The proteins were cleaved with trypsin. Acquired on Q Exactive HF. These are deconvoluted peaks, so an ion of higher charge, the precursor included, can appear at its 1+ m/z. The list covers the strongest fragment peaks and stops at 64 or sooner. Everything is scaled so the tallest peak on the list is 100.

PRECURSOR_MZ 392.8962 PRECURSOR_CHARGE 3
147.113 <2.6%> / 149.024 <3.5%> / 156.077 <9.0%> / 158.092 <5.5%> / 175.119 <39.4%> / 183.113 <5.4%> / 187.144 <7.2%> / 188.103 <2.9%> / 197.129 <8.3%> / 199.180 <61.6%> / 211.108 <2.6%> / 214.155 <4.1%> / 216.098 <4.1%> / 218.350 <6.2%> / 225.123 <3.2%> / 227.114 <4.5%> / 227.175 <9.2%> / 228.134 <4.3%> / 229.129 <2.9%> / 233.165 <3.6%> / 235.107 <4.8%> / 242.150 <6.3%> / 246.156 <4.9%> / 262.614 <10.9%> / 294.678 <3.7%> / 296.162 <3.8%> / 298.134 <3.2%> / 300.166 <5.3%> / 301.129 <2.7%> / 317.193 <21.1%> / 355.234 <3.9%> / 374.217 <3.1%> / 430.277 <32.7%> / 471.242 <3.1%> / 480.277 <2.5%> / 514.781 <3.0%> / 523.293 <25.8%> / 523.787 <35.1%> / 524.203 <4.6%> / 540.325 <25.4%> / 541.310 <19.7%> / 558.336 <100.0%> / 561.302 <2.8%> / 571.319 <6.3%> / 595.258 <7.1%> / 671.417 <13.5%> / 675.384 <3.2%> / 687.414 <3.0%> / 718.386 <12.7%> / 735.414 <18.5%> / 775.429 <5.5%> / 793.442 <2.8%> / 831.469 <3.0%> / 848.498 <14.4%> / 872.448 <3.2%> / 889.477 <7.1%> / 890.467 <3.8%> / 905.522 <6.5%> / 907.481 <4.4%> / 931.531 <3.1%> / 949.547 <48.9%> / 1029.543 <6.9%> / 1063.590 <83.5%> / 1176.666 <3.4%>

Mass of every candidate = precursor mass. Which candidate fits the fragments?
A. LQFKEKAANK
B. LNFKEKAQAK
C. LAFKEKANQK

Chosen: B (LNFKEKAQAK). How many b and y ions does each candidate match? 3 for A, 5 for B and 3 for C.

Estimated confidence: 0.95
Peak assignments: [(147.113, "y1"), (211.108, "b2-NH3"), (228.134, "b2"), (523.293, "y9-H2O++"), (523.787, "y9-NH3++"), (831.469, "b7"), (931.531, "y8-H2O"), (949.547, "y8"), (1063.590, "y9"), (1176.666, "p")]